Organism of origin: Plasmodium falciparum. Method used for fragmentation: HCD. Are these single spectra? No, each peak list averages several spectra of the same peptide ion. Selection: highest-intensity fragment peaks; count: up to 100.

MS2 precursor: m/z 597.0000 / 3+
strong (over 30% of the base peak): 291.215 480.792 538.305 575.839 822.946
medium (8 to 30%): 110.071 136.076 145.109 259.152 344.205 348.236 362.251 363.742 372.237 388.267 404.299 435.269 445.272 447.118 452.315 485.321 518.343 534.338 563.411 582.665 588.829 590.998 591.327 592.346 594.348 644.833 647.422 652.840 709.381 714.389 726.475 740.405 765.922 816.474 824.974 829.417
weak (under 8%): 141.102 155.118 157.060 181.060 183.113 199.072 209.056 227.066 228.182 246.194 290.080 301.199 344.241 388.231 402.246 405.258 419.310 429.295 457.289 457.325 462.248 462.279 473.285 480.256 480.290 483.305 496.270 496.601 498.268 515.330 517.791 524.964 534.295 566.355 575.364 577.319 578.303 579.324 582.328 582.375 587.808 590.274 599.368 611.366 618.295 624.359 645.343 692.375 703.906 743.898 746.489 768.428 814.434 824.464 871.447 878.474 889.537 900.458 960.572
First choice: (itraq4)-NILNDDAYYK(itraq4)K(itraq4)
P(correct): 0.99
Alternatives: nothing close
Mods: an iTRAQ 4-plex tag on the N-terminus, an iTRAQ 4-plex tag on K10 and an iTRAQ 4-plex tag on K11
Monoisotopic mass: 1787.9783 Da
Matched intensity: 45%
Bond coverage: 10 of 10
Peak labels:
291.215  y1
563.411  y2
726.475  y3
363.742  y3++
889.537  y4
445.272  y4++
960.572  y5
480.792  y5++
538.305  y6++
652.840  y8++
709.381  y9++
765.922  y10++
259.152  b1
372.237  b2
485.321  b3
599.368  b4
714.389  b5
829.417  b6
900.458  b7
344.241  a2
457.325  a3
590.998  parent-H2O+++
591.327  parent-NH3+++
136.076  immonium Y
145.109  intact tag